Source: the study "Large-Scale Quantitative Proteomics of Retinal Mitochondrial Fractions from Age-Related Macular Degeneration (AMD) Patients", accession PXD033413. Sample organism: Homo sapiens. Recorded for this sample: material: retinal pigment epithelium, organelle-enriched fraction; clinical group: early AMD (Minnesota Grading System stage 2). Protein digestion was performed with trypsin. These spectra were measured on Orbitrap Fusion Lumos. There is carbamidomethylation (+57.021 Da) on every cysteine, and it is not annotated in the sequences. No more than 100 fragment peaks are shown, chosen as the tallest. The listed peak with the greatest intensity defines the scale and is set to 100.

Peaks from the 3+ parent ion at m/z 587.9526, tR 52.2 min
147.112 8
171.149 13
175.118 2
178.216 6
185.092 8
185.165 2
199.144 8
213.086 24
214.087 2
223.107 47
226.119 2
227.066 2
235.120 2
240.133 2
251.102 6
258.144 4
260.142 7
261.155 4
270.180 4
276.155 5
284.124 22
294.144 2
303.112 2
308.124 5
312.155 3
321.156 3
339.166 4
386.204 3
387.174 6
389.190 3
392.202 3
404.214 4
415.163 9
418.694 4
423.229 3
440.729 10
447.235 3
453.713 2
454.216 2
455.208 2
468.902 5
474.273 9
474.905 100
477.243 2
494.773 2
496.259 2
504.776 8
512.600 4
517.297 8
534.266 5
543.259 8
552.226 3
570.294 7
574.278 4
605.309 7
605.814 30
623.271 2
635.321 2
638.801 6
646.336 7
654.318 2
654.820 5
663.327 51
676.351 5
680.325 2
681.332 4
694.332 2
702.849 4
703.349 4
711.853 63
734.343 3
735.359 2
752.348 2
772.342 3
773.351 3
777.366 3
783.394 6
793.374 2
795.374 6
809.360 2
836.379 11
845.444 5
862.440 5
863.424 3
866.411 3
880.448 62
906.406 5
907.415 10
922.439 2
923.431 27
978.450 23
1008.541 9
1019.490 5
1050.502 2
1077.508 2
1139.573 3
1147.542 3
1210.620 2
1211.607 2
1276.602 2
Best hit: [Gln->pyro-Glu]-QDLPDAMKPHEIQEK - 99%
Modified residues: cyclisation to pyroglutamate on the N-terminus; Molecular formula: C76H120N20O26S; Error: -2.5 ppm; Bonds covered: 13 of 14; Protein's organism: Homo sapiens; Measured neutral mass: 1760.836 Da; Order taken from the database: Q1-D2
Peaks accounted for: y(1) (147.112); b(2) (227.066); y(2)-18 (258.144); y(2) (276.155); int. PDA (284.124); a(3) (312.155); y(3)-18 (386.204); y(6)^2 (392.202); y(3) (404.214); int. PDAM (415.163); y(7)^2 (440.729); y(12)^3 (474.905); int. PHEI (477.243); y(8)-17^2 (496.259); y(8)^2 (504.776); y(13)^3 (512.600); y(4) (517.297); int. PDAMK (543.259); b(5) (552.226); y(9)^2 (570.294); y(10)^2 (605.814); b(6) (623.271); y(5) (646.336); y(11)-18^2 (654.318); y(11)-17^2 (654.820); y(11)^2 (663.327); y(12)-18^2 (702.849); y(12)-18^2+i (703.349); y(12)^2 (711.853); int. PHEIQE (734.343); y(6) (783.394); y(7)-18 (862.440); y(7)-17 (863.424); y(7) (880.448); y(8) (1008.541); y(9) (1139.573); y(10) (1210.620)
Apparently also in the isolation window: VVAACAMPVMK [z=2] - b(2) (199.144); b(3) (270.180); y(4) (474.273); y(5) (605.309); y(6) (676.351); y(7) (836.379); y(8) (907.415); y(9) (978.450)